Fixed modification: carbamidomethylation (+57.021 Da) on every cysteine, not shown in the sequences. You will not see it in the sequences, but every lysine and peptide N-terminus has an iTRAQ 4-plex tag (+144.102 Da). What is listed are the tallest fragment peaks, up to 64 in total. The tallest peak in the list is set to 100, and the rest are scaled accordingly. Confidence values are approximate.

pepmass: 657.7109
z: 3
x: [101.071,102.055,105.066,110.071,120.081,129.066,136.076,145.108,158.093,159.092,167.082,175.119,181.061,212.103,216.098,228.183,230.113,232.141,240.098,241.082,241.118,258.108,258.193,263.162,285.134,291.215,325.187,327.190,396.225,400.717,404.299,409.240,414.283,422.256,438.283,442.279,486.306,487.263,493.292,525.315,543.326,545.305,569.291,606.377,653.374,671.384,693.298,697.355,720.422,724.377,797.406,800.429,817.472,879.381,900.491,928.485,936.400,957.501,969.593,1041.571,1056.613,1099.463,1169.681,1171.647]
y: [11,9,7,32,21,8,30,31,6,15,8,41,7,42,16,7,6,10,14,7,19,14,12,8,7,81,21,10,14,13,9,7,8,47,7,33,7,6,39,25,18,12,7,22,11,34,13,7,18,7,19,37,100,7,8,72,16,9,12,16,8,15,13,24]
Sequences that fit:
1) SPLTQEQLIPNLAMK | 0.99
Mods: only the fixed ones
Monoisotopic mass: 1970.1114 Da
Mass error: -0.3 ppm
Bond coverage: 13 of 14
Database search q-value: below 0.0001
Protein match: E3 ubiquitin-protein ligase CHIP (Stub1, Q9WUD1)
Residues: 274-288
Species: Mus musculus
Measured neutral mass: 1970.111 Da
Stretches of unproven order: P2-L3
Peak annotations: 291.22 = y1 +K, 422.26 = y2 +M, 493.29 = y3 +A, 606.38 = y4 +L, 720.42 = y5 +N, 817.47 = y6 +P, 409.24 = y6^2, 232.14 = b1 +S, 442.28 = b3 +PL, 543.33 = b4 +T, 671.38 = b5 +Q, 800.43 = b6 +E, 928.49 = b7 +Q, 1041.57 = b8 +L, 525.32 = b4-18, 653.37 = b5-18, 414.28 = a3, 900.49 = a7, 212.10 = internal-PN, 230.11 = internal-TQ, 240.10 = internal-QE-18, 258.11 = internal-QE, 325.19 = internal-IPN, 396.23 = internal-PNLA, 569.29 = internal-PLTQE, 697.36 = internal-PLTQEQ, 101.07 = imm Q, 102.06 = imm E, 145.11 = cleaved tag

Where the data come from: organism=Mus musculus. Sample details: material: sperm; itraq mix: Cmtm4 knockout and wild type. The peptides result from digestion with trypsin. Source instrument: Q Exactive.